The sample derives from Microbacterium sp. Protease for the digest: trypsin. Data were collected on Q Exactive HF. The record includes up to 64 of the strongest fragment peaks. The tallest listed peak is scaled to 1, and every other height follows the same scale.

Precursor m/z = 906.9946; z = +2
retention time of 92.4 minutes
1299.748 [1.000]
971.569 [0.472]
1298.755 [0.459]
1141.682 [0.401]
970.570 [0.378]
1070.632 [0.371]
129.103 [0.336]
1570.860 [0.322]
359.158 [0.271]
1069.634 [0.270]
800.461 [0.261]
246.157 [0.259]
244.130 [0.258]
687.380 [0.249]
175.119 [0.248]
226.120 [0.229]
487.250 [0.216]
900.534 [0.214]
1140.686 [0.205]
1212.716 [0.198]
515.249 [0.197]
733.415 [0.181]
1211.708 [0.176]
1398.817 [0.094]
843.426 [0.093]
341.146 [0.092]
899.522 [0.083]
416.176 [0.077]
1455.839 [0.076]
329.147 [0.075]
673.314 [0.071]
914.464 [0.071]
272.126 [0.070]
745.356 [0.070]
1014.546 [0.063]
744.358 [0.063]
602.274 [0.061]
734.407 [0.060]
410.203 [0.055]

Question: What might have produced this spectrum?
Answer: DKDGVSAAVAVLGLAAEAR, 0.99

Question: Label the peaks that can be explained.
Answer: {"1298.755": "y14", "970.570": "y10", "359.158": "b3", "1069.634": "y11", "800.461": "y8", "246.157": "y2", "244.130": "b2", "687.380": "y7", "175.119": "y1", "226.120": "b2-H2O", "487.250": "a5", "1140.686": "y12", "1212.716": "y13 iso1", "515.249": "b5", "1211.708": "y13", "843.426": "b9", "341.146": "b3-H2O", "899.522": "y9", "416.176": "b4", "673.314": "b7", "914.464": "b10", "272.126": "internal DGV", "744.358": "b8", "602.274": "b6"}

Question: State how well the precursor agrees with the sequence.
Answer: Since the calculated m/z is 906.9943, the error works out to +0.3 ppm.

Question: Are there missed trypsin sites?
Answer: Cleavage was missed after K2, for a total of 1.

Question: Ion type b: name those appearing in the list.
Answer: b2, b3, b4, b5, b6, b7, b8, b9 and b10.

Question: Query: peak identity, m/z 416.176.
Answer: That's b4 at m/z 416.176, in other words the first 4 residues (DKDG), charge 1+.